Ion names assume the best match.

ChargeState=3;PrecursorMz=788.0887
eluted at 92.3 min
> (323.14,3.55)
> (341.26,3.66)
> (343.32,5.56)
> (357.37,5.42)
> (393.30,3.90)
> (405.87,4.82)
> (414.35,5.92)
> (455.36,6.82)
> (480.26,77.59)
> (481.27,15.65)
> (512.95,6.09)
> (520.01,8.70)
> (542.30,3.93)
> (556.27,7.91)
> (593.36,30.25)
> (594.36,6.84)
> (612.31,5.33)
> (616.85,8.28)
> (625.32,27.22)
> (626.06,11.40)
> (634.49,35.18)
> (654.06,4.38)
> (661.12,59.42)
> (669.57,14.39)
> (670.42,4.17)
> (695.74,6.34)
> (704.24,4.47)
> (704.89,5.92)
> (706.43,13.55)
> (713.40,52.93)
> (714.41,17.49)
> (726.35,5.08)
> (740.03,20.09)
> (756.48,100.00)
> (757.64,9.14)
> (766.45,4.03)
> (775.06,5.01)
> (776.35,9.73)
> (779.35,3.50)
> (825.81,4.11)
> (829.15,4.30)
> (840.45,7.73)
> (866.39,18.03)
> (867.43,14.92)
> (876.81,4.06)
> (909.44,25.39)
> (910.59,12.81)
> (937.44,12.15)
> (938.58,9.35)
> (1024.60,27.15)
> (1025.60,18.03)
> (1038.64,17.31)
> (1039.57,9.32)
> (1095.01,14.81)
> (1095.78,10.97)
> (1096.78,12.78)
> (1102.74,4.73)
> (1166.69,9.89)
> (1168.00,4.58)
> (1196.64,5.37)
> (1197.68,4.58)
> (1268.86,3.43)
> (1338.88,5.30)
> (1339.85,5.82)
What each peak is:
y4 480.26
y5 593.36
y6 706.43
y7 866.39
y8 937.44
y9 1024.60
y11 1196.64
b1 343.32
b2 414.35
b3 542.30
b7 909.44
b8 1038.64
b8 2+ 520.01
b9 1166.69
b10 2+ 634.49
b11 1338.88
b14 2+ 829.15
b19 2+ 1095.01
b10-H2O 2+ 625.32
b11-H2O 2+ 661.12
b13-H2O 2+ 740.03
b5 or b12 2+ 713.40
y4 iso1 481.27
y5 iso1 594.36
b7 iso1 910.59
y8 iso1 938.58
y9 iso1 1025.60
b8 iso1 1039.57
y11 iso1 1197.68
Peptide: [TMT6plex]-IAQGNPVEQTASAC[Carbamidomethyl]ILPAHR
Match probability: 0.99
Modified residues: a TMT 6/10/11-plex tag on the N-terminus and carbamidomethylation on C14
Calculated monoisotopic mass: 2361.2426 Da
Mass error: +0.7 ppm
Source protein: CUB domain-containing protein (PAPYR_1095, A0ABQ8UVL7)
Species: Paratrimastix pyriformis
Measured neutral mass: 2361.244 Da
Order taken from the database: G4-V7, P17-H19

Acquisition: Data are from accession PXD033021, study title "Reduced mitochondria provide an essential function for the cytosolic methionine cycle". Organism(s): Paratrimastix pyriformis. Sample conditions: material: cells; tmt channels: differential centrifugation subcellular fractions (LOPIT). Digestion: trypsin. Precursors were fragmented using CID; instrument: Orbitrap Fusion. Fragment tolerance: 0.5 m/z.